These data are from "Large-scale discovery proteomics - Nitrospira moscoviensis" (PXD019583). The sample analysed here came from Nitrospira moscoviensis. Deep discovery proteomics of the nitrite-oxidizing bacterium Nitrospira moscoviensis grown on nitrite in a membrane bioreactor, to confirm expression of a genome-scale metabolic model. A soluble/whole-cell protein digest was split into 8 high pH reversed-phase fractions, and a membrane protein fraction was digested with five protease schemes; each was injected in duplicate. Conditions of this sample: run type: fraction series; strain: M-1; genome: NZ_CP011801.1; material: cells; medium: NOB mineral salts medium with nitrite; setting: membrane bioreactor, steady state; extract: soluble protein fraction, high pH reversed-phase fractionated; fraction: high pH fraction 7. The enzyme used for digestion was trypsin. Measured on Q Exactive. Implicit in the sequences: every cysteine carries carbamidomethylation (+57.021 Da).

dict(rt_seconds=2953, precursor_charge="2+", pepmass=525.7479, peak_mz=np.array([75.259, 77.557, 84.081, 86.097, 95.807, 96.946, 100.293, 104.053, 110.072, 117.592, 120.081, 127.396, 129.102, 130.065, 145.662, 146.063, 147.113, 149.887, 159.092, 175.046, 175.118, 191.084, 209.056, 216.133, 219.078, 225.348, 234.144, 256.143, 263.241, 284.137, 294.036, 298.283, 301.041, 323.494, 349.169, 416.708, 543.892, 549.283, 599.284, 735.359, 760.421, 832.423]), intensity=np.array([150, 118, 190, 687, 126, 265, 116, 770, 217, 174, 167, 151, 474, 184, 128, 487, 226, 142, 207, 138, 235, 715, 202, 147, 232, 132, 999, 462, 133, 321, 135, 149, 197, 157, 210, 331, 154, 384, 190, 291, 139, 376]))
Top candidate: MSPWSLDSK (confidence 99%)
Modifications: none | Molecular formula: C46H71N11O15S | Theoretical neutral mass: 1049.4852 Da | Explained intensity: 62% | Backbone bonds with an ion: 6 of 8 | From protein: Isocitrate dehydrogenase [NADP] (idh, A0A0K2G8E9)
Marked peaks: 84.081 imm. K-NH3, 86.097 imm. L/I, 104.053 imm. M, 129.102 y_1-H2O, 147.113 y_1, 159.092 imm. W, 191.084 a_2, 216.133 y_2-H2O, 219.078 b_2, 234.144 y_2, 256.143 int(PW-CO), 284.137 int(PW), 349.169 y_3, 416.708 y_7++, 549.283 y_5, 735.359 y_6, 832.423 y_7